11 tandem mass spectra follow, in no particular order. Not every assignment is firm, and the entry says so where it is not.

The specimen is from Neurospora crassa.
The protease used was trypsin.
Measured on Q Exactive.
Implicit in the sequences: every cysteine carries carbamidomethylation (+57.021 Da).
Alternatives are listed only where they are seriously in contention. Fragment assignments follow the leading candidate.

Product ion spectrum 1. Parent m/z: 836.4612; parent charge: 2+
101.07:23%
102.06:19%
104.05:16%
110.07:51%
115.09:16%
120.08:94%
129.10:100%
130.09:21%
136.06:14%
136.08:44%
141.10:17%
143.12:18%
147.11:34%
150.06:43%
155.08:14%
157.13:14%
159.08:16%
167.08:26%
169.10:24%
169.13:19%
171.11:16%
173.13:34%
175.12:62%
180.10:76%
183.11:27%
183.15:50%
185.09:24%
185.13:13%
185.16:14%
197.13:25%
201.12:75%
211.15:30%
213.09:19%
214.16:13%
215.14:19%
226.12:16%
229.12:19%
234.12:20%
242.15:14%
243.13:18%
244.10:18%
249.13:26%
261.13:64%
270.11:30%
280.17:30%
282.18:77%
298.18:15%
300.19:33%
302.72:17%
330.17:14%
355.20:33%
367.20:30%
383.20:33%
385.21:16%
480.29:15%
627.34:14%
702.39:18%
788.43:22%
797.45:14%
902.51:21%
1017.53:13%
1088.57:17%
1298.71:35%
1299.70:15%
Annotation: 175.12 y1 +R; 702.39 y8; 902.51 y10 +SL; 1017.53 y11 +D; 1088.57 y12 +A; 1298.71 y14 +PL; 261.13 b2 +IM[+15.9949]; 197.13 b2-CH4SO; 104.05 Imm-M
Top hit: IM[+15.9949]LPLADSLGAAIGASR [fairly high, 90%]
Modifications: oxidation on M2
Formula: C72H126N20O23S
Error: +3.2 ppm
Bond coverage: 7 of 16
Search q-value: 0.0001
Source protein: Probable electron transfer flavoprotein subunit alpha (NCU08004, Q7RVY2)
Observed mass: 1670.908 Da

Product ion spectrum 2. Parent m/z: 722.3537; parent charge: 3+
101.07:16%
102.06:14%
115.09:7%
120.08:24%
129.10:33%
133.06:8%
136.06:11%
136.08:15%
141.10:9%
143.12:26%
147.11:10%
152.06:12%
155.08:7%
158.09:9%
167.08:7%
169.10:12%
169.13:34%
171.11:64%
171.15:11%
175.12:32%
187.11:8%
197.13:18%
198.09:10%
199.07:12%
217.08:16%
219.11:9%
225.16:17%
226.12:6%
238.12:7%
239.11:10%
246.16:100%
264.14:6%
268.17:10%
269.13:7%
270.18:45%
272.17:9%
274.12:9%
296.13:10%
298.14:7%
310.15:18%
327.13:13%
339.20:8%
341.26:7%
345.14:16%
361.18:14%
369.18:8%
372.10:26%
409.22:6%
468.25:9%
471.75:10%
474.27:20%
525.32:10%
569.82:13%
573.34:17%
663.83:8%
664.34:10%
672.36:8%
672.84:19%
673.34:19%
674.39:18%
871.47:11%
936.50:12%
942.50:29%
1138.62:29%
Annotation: 175.12 y1 +R; 246.16 y2 +A; 361.18 y3 +D; 474.27 y4 +L; 573.34 y5 +V; 674.39 y6 +T; 171.11 b2 +VA; 270.18 b3 +V; 158.09 y1-NH3; 871.47 y8-H3PO4; 942.50 y9-H3PO4; 471.75 y9-H3PO4(2+); 1138.62 y11-H3PO4; 569.82 y11-H3PO4(2+); 143.12 a2; 169.10 internal VS-H2O; 169.13 internal PV-CO; 187.11 internal VS; 197.13 internal PV; 199.07 internal SE-H2O; 217.08 internal SE; 268.17 internal PVA; 327.13 internal SEQ-H2O; 345.14 internal SEQ; 101.07 Imm-Q; 102.06 Imm-E
Top hit: VAVVSEQSEPVAS[+79.9663]QTVLDAR [high, 99%]
Modifications: phosphorylation on S13
Formula: C88H150N25O36P
Error: -0.9 ppm
Bond coverage: 8 of 19
Source protein: Sulfite reductase [NADPH] subunit beta (cys-4, Q7S8U6)
Observed mass: 2164.039 Da

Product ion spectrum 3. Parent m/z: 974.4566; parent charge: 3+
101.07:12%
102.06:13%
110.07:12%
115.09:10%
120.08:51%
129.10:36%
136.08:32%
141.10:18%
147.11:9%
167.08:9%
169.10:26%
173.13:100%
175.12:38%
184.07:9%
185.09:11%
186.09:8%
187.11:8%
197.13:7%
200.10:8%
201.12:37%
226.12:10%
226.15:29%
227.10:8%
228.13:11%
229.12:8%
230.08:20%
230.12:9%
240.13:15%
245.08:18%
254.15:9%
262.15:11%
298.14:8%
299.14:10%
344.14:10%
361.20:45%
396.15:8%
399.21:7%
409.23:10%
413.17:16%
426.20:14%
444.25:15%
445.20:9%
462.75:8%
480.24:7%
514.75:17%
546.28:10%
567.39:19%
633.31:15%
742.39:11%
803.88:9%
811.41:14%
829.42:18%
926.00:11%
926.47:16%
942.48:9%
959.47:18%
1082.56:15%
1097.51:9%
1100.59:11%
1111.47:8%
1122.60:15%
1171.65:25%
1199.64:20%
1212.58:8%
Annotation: 175.12 y1 +R; 262.15 y2 +S; 409.23 y3 +F; 546.28 y4 +H; 633.31 y5 +S; 959.47 y8 +PTQ; 480.24 y8(2+); 742.39 b7; 829.42 b8 +S; 942.48 b9 +I; 1100.59 b11 +AS; 1199.64 b12 +V; 514.75 y9-H3PO4(2+); 1212.58 y11-H3PO4; 811.41 b8-H2O; 462.75 b9-H2O(2+); 1082.56 b11-H2O; 102.06 a1; 1171.65 a12; 299.14 internal PSN; 101.07 Imm-Q; 110.07 Imm-H; 120.08 Imm-F
Top hit: ERGNTLASIASVPSNNPSS[+79.9663]PTQSHFSR [fairly high, 95%]
Modifications: phosphorylation on S19
Formula: C118H190N39O46P
Error: +0.5 ppm
Bond coverage: 11 of 26
Source protein: RNA binding protein Jsn1 (NCU06199, Q7SBC4)
Observed mass: 2920.348 Da

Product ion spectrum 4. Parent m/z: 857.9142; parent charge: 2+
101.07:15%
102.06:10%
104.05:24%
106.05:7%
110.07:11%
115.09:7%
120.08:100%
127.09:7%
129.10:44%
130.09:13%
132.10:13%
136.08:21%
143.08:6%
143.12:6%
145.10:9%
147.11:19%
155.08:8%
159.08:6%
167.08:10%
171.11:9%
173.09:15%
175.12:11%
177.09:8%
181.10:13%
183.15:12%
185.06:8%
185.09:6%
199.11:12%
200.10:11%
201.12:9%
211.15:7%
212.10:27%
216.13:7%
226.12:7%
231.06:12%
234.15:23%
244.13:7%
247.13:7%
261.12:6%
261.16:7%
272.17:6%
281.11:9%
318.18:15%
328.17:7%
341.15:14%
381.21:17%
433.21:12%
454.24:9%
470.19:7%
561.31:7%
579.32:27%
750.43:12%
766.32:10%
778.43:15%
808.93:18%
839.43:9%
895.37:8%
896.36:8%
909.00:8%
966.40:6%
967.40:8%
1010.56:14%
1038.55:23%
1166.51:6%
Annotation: 147.11 y1 +K; 234.15 y2 +S; 381.21 y3 +F; 579.32 y5 +PT; 839.43 y7 +PY; 129.10 y1-H2O; 130.09 y1-NH3; 216.13 y2-H2O; 561.31 y5-H2O; 454.24 b4-H3PO4; 778.43 b7-H3PO4; 1038.55 b9-H3PO4; 808.93 parent-H3PO4(2+); 433.21 internal PTFS; 120.08 Imm-F; 136.08 Imm-Y
Top hit: S[+79.9663]IDRPNIPYPTFSK [fairly high, 90%]
Modifications: phosphorylation on S1
Formula: C75H116N19O25P
Error: +0.6 ppm
Bond coverage: 5 of 13
Source protein: 5-Methylcytosine G/T mismatch-specific DNA glycosylase (NCU01984, Q7SE76)
Observed mass: 1713.814 Da

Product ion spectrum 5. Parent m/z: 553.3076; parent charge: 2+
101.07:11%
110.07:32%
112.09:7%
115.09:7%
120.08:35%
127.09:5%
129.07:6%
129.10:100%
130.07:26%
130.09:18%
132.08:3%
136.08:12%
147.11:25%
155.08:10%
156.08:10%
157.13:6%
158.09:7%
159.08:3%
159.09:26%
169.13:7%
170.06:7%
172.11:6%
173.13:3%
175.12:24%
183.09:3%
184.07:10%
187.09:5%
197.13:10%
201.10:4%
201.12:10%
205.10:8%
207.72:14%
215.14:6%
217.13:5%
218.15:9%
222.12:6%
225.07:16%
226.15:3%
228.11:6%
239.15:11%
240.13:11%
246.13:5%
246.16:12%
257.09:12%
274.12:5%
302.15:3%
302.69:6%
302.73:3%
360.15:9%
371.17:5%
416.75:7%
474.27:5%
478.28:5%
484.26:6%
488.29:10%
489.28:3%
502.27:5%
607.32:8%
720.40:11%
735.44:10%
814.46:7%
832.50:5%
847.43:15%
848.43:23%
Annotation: 147.11 y1 +K; 218.15 y2 +A; 735.44 y7; 832.50 y8 +P; 416.75 y8(2+); 274.12 b2 +WS; 371.17 b3 +P; 129.10 y1-H2O; 130.09 y1-NH3; 201.12 y2-NH3; 246.13 a2; 302.15 internal PGF; 502.27 internal PGFSL; 120.08 Imm-F; 159.09 Imm-W
Top hit: WSPGFSLLAK [fairly high, 90%]
Modifications: none
Formula: C54H80N12O13
Error: +3.5 ppm
Bond coverage: 4 of 9
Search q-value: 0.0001
Source protein: Cytochrome b-c1 complex subunit 2, mitochondrial (ucr-1, O60044)
Observed mass: 1104.601 Da

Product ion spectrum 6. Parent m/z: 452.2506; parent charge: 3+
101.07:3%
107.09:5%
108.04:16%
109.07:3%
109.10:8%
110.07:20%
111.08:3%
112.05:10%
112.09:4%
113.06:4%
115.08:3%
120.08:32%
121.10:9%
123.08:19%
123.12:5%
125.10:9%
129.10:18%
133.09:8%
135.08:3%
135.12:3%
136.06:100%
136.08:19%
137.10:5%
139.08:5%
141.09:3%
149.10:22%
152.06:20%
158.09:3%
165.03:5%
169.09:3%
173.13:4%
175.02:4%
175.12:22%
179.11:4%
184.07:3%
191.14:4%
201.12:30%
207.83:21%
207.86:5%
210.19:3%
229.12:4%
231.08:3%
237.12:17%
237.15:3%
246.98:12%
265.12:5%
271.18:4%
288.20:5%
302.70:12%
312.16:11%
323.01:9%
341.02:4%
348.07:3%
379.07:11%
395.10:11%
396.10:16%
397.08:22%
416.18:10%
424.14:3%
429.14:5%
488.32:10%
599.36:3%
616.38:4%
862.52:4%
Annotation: 175.12 y1 +R; 288.20 y2 +L; 488.32 y4 +SL; 616.38 y5 +Q; 862.52 y7 +FV; 229.12 b2 +DI; 158.09 y1-NH3; 271.18 y2-NH3; 599.36 y5-NH3; 312.16 b3-H2O; 201.12 a2; 101.07 Imm-Q; 112.09 Imm-R-NH3; 120.08 Imm-F; 136.08 Imm-Y
Top hit: DITYFVQSLLR [high, 99%]
Modifications: none
Formula: C63H99N15O18
Error: +0.5 ppm
Bond coverage: 6 of 10
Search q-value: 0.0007
Source protein: Actin-related protein 3 (arp-3, P78712)
Observed mass: 1353.730 Da

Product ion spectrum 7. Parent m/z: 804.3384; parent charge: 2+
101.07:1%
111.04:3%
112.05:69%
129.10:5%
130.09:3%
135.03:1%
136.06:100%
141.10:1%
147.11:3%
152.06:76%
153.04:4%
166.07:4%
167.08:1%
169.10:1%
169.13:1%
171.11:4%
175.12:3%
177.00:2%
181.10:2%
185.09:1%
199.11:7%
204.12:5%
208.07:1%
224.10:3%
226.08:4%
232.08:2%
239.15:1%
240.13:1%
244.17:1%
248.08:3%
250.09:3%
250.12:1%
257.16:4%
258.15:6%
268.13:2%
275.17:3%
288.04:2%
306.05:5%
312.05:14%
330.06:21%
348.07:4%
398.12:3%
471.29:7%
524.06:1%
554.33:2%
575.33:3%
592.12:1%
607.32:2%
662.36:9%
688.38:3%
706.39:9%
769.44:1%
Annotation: 147.11 y1 +K; 275.17 y2 +Q; 471.29 y4 +PV; 199.11 b2 +TP; 129.10 y1-H2O; 130.09 y1-NH3; 257.16 y2-H2O; 258.15 y2-NH3; 554.33 y5-H3PO4; 181.10 b2-H2O; 268.13 b3-H3PO4; 171.11 a2; 101.07 Imm-Q
Top hit: TPS[+79.9663]PTTYQT[+79.9663]PVQK [medium, 75%]; else T[+79.9663]PSPTTYQT[+79.9663]PVQK [very low, 10%]; else another sequence or form [very low, 15%]
Localization is not certain.
Source protein: Coronin (crn, Q7RXM4)
Observed mass: 1606.662 Da

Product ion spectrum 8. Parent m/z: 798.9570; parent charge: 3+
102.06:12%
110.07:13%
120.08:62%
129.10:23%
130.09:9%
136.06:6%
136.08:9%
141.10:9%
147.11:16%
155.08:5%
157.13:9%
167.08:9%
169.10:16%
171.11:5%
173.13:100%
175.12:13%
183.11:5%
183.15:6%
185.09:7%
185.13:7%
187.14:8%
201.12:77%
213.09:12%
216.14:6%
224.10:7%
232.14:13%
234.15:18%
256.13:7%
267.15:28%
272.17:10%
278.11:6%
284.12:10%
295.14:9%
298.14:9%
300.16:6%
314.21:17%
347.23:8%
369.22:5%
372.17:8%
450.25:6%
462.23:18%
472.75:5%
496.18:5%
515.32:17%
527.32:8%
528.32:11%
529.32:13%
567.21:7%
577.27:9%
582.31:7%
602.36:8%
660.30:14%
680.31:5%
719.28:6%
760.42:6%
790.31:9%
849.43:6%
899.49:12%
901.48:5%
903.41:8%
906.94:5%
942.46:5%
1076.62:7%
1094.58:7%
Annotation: 175.12 y1 +R; 232.14 y2 +G; 462.23 y4 +TE; 577.27 y5 +D; 295.14 b2 +FF; 660.30 y6-H3PO4; 267.15 a2; 102.06 Imm-E; 120.08 Imm-F
Top hit: FFTDDLSDVEDDGT[+79.9663]T[+79.9663]DTEGR [medium, 65%]; else FFTDDLS[+79.9663]DVEDDGTT[+79.9663]DTEGR [very low, 15%]; else FFT[+79.9663]DDLSDVEDDGTT[+79.9663]DTEGR [very low, 5%]; else another sequence or form [very low, 15%]
Localization is not certain.
Source protein: DUF8032 domain-containing protein (NCU02644, V5IQU8)
Observed mass: 2393.849 Da

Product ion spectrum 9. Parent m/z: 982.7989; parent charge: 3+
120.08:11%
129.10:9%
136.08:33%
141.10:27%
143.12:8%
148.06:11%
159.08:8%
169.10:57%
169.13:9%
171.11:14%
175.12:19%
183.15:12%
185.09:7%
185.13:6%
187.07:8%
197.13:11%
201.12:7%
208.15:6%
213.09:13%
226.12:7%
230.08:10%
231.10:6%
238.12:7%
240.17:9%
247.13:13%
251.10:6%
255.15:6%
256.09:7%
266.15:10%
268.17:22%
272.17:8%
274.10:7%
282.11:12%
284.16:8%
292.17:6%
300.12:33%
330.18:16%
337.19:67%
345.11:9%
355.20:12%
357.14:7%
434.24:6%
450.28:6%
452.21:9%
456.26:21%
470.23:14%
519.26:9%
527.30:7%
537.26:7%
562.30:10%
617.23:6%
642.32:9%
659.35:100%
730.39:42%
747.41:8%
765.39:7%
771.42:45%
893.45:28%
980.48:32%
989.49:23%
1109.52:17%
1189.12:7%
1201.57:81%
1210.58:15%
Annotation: 175.12 y1 +R; 272.17 y2 +P; 456.26 y4 +PS; 527.30 y5 +A; 771.42 y7 +PF; 989.49 y9 +SM; 1201.57 y11 +PD; 187.07 b2 +DA; 274.10 b3 +S; 255.15 y2-NH3; 642.32 y12-NH3(2+); 256.09 b3-H2O; 159.08 a2; 266.15 internal SVP-H2O; 268.17 internal PAV; 282.11 internal PDS-H2O; 284.16 internal SVP; 300.12 internal PDS; 355.20 internal PAVS; 120.08 Imm-F
Top hit: DASSS[+79.9663]PSPTATPIPAVSVPDSMPFAPSPR [very low, 20%]; else DASSSPSPTAT[+79.9663]PIPAVSVPDSMPFAPSPR [very low, 20%]; else DASSSPS[+79.9663]PTATPIPAVSVPDSMPFAPSPR [very low, 20%]; else DASSSPSPTATPIPAVS[+79.9663]VPDSMPFAPSPR [very low, 20%]; else another sequence or form [very low, 20%]
Localization is not certain.
Observed mass: 2945.375 Da

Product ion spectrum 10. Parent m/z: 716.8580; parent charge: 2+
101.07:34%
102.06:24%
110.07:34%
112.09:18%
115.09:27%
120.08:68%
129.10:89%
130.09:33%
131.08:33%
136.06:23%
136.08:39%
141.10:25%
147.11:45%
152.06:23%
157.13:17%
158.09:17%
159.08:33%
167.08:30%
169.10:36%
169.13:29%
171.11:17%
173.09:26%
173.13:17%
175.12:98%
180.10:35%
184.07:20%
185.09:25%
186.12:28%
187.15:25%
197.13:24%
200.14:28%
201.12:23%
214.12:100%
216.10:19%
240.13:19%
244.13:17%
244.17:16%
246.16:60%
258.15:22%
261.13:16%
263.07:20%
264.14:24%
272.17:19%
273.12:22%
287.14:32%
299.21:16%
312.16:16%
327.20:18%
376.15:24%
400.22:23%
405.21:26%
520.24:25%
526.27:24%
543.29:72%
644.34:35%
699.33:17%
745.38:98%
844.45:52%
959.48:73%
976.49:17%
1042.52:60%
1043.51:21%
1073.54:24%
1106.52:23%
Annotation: 175.12 y1 +R; 246.16 y2 +A; 543.29 y5 +PAE; 644.34 y6 +T; 745.38 y7 +T; 844.45 y8 +V; 959.48 y9 +D; 1106.52 y10 +M[+15.9949]; 214.12 b3 +GGV; 327.20 b4 +I; 158.09 y1-NH3; 526.27 y5-NH3; 1042.52 y10-CH4SO; 186.12 a3; 299.21 a4; 376.15 internal IM[+15.9949]D; 102.06 Imm-E; 112.09 Imm-R-NH3
Top hit: GGVIM[+15.9949]DVTTPAEAR [high, 99%]
Modifications: oxidation on M5
Formula: C59H101N17O22S
Error: -0.9 ppm
Bond coverage: 9 of 13
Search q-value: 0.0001
Source protein: Probable pyridoxal 5'-phosphate synthase subunit pdx-1 (pdx-1, Q9C1K6)
Observed mass: 1431.701 Da

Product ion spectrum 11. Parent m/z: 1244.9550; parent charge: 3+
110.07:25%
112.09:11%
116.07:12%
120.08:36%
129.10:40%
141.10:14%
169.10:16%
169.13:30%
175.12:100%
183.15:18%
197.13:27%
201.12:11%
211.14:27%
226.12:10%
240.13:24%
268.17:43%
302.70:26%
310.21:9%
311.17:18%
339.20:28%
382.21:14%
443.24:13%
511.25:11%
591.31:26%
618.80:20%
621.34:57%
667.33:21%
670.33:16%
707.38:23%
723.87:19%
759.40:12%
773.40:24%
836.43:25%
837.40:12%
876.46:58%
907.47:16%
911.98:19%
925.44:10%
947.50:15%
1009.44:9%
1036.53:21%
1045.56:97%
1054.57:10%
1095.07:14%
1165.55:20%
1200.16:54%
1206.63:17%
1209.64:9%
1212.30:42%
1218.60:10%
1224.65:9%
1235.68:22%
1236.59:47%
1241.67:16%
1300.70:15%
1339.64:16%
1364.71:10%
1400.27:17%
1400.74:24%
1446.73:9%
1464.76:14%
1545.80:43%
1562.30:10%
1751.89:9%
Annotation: 175.12 y1 +R; 591.31 y5; 1339.64 y12; 670.33 y12(2+); 925.44 y18(2+); 707.38 b7; 836.43 b8 +E; 907.47 b9 +A; 1165.55 b11 +EE; 1236.59 b12 +A; 618.80 b12(2+); 667.33 b13(2+) +P; 1446.73 b14 +L; 723.87 b14(2+); 1545.80 b15 +V; 773.40 b15(2+); 759.40 y7-H3PO4; 1241.67 y12-H3PO4; 621.34 y12-H3PO4(2+); 1751.89 y18-H3PO4; 876.46 y18-H3PO4(2+); 911.98 y19-H3PO4(2+); 947.50 y20-H3PO4(2+); 1045.56 y22-H3PO4(2+); 1095.07 y23-H3PO4(2+); 1200.16 y25-H3PO4(2+); 1235.68 y26-H3PO4(2+); 1364.71 y28-H3PO4(2+); 1464.76 y30-H3PO4(2+); 211.14 b2-NH3; 268.17 b3-NH3; 382.21 b4-H2O; 1212.30 parent-H3PO4(3+); 141.10 internal AP-CO; 169.10 internal AP; 169.13 internal VP-CO; 197.13 internal VP; 240.13 internal AAP; 310.21 internal PLV; 311.17 internal AAPA; 339.20 internal PVAA; 511.25 internal PAAAAE; 110.07 Imm-H; 112.09 Imm-R-NH3
Top hit: VKGDLGHEAEEAPLVPVAAPAAAAEPAASRVS[+79.9663]STLDR [medium, 70%]; else VKGDLGHEAEEAPLVPVAAPAAAAEPAAS[+79.9663]RVSSTLDR [very low, 10%]; else another sequence or form [very low, 20%]
Localization is not certain.
Source protein: Coatomer subunit delta (NCU00493, Q7RWT5)
Observed mass: 3731.843 Da